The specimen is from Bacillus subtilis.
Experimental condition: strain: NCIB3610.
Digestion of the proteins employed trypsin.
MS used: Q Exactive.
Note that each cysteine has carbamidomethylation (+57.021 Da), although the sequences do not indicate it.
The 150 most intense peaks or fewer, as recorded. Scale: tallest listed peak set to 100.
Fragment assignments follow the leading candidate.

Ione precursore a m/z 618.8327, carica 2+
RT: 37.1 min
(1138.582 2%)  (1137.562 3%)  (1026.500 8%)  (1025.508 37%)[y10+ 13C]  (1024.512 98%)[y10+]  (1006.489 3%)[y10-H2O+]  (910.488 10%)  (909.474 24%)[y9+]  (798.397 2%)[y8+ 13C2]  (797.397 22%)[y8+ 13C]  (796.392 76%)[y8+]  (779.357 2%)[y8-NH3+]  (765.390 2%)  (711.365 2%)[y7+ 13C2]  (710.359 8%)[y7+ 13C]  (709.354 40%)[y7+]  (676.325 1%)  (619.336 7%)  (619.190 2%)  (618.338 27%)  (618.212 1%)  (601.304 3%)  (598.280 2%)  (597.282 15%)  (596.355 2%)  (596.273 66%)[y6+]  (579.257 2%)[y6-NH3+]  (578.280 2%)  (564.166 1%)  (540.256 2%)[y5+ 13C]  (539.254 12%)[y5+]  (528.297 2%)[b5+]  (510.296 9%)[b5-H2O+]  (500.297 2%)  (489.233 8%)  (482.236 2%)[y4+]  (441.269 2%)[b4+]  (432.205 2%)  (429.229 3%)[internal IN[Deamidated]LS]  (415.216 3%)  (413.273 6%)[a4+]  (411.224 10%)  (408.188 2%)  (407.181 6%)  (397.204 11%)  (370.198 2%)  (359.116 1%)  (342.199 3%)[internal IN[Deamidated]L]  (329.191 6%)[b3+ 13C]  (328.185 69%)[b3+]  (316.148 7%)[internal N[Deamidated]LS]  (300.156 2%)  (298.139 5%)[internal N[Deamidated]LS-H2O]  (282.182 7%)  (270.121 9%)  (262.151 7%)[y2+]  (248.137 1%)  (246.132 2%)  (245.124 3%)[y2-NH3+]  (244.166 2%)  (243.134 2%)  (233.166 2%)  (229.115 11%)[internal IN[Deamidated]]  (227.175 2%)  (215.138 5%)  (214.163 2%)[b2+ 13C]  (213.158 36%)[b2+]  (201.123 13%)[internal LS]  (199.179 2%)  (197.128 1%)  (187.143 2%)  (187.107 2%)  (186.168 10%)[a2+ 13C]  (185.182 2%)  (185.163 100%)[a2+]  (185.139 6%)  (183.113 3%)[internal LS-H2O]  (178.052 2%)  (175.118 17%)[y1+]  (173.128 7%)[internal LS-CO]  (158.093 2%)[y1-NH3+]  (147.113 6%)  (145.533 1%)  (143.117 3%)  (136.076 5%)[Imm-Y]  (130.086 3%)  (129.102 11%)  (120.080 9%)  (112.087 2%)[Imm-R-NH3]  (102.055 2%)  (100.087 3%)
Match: VIN[Deamidated]LSLGGGYSR
P(correct): 99%
Lower-ranked matches: none found
Chemical formula: C54H89N15O18
Calculated mass: 1235.6510 Da
Precursor error: -0.1 ppm
From protein: Cell wall-associated protease (wprA, P54423)
Species: Bacillus subtilis
Measured neutral mass: 1235.651 Da
Residues the ladder does not order: V1-I2, G9-Y10